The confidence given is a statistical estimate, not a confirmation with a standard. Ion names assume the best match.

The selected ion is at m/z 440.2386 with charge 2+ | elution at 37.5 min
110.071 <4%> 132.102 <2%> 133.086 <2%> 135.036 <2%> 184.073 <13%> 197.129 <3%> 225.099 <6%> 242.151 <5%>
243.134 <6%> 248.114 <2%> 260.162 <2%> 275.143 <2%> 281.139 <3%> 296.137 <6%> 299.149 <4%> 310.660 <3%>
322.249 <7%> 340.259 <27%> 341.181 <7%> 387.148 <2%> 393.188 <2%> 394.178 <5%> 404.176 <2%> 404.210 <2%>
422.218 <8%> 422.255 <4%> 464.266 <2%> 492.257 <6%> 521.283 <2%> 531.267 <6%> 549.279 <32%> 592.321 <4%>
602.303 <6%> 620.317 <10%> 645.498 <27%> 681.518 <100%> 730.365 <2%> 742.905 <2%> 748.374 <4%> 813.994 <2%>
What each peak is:
132.102: y1 +L
260.162: y2 +Q
225.099: b2 +HS
296.137: b3 +A
393.188: b4 +P
492.257: b5 +V
549.279: b6 +G
275.143: b6 2+
620.317: b7 +A
310.660: b7 2+
748.374: b8 +Q
242.151: y2-H2O
243.134: y2-NH3
531.267: b6-H2O
602.303: b7-H2O
730.365: b8-H2O
464.266: a5
521.283: a6
592.321: a7
110.071: immonium H
Top hit: HSAPVGAQL
Estimated probability: 99%
Mods: none
Elemental formula: C38H62N12O12
Mass error: +1.9 ppm
Share of listed intensity explained: 33%

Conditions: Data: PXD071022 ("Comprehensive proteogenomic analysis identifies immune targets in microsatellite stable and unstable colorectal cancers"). The sample was sourced from Homo sapiens. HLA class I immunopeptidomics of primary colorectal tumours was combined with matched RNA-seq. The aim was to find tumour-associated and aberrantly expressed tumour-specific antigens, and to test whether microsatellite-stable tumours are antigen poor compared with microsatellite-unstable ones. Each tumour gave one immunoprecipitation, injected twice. Recorded for this sample: material: primary tumor tissue (rectum); clinical group: rectum adenocarcinoma; extract: HLA class I peptides (W6/32 immunoprecipitation). The peptides were measured without protease digestion. Spectrometer: Orbitrap Ascend.